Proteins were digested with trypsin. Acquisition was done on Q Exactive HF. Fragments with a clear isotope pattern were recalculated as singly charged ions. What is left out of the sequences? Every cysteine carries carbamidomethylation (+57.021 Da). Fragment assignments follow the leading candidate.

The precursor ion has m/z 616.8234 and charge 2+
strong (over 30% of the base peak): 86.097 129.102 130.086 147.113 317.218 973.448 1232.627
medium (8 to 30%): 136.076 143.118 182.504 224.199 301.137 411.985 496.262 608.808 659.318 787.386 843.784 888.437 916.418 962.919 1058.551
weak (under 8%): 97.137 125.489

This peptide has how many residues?
Its length is 11 residues.

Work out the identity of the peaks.
147.113 y1 +K
317.218 y3 +GL
496.262 b5
659.318 b6 +Y
787.386 b7 +Q
916.418 b8 +E
973.448 b9 +G
129.102 y1-H2O
130.086 y1-NH3
888.437 a8
86.097 immonium L/I
136.076 immonium Y

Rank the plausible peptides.
1. RAGPNYQEGLK	99%

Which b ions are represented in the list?
b5, b6, b7, b8 and b9.

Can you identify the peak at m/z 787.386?
It is b7 at m/z 787.386: the first 7 residues (RAGPNYQ), charge 1+.

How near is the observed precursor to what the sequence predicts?
Using the theoretical m/z of 616.8227, one obtains an error of +1.1 ppm.

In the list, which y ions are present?
y1 and y3.